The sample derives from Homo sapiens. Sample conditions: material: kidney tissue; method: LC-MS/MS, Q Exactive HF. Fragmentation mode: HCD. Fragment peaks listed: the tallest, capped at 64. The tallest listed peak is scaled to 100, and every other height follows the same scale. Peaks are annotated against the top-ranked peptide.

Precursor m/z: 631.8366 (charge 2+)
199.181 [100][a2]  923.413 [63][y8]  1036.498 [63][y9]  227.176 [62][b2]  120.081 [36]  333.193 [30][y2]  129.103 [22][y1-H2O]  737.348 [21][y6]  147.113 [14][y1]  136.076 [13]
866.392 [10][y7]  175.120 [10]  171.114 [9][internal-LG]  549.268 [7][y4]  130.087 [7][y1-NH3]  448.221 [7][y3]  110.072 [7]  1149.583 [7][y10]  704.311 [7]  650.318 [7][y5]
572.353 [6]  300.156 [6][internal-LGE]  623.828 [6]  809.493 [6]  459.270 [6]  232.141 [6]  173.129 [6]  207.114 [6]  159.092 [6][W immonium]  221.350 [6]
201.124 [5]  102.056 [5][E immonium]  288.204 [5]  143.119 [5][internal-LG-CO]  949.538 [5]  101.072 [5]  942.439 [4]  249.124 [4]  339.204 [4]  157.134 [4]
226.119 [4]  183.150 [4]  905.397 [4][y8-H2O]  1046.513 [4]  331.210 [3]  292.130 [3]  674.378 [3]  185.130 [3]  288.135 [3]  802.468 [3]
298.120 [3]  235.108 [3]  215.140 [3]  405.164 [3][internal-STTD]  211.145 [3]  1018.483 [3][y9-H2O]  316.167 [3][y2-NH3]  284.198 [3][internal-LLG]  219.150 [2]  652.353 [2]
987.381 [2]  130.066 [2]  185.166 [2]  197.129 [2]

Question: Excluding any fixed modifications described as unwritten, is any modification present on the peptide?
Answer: No modifications to list.

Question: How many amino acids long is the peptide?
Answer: Length: 11 residues.

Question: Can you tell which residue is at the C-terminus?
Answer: K = lysine.

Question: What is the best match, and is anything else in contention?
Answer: LLLGESTTDWK
Match confidence: very strong, 99%

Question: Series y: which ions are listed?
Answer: y1, y2, y3, y4, y5, y6, y7, y8, y9 and y10.

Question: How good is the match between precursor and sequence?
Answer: Using the theoretical m/z of 631.8350, one obtains an error of +2.6 ppm.